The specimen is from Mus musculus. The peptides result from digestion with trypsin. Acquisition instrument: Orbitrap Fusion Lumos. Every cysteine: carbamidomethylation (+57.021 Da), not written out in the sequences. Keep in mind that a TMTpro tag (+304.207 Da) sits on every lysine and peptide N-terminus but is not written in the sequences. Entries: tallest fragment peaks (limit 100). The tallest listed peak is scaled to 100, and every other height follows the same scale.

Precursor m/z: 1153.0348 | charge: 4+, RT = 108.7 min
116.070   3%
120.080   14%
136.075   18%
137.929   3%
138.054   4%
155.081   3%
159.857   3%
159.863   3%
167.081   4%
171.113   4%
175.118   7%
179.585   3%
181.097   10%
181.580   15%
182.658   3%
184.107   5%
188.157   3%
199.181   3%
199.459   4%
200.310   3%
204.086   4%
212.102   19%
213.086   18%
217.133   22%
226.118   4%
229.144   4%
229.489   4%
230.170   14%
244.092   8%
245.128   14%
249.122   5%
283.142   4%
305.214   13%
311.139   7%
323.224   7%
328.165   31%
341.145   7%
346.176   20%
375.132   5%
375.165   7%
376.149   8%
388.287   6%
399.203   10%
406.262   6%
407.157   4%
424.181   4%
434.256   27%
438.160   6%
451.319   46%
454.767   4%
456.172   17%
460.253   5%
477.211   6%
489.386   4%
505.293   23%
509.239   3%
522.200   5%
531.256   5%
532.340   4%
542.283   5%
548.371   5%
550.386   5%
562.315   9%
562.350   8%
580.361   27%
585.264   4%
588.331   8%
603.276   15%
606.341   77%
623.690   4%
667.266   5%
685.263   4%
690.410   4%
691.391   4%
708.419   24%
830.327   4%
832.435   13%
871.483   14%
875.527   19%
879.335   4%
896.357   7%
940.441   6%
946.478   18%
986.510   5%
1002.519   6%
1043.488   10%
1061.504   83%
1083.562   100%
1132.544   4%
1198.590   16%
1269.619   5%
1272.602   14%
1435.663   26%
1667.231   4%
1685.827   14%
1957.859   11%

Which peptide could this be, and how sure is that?
#1 EATPENDPNYFMNEPTFYTSDGVPFTAADPDYQEK (prob. 0.99)

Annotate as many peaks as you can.
ion	m/z
y6	1083.562
b7	1061.504
b3	606.341
y1	451.319
internal PTF-H2O	328.165
b1	434.256
y2	580.361
b10	1435.663
y3	708.419
b2	505.293
internal PF-CO	217.133
internal PTF	346.176
internal PN	212.102
b6	946.478
imm Y	136.075
internal DP	213.086
internal PEND	456.172
y7	1198.590
internal PFTAAD	603.276
b9	1272.602
y4	871.483
imm F	120.080
y12	1685.827
internal PF	245.128
intact tag	305.214
b5	832.435
b7-H2O	1043.488
internal EN	244.092
y2-H2O	562.350
b3-H2O	588.331
internal PDY	376.149
internal PNY	375.165
internal PEN	341.145
internal YF	311.139
a1	406.262
y8	1269.619
y5	986.510
internal MNE	375.132
internal PN-CO	184.107
y6++	542.283
internal FMNE	522.200
internal PENDPN	667.266
internal TF	249.122
y3-NH3	691.391
internal DYQ	407.157
y3-H2O	690.410
internal YF-CO	283.142
internal PTFY	509.239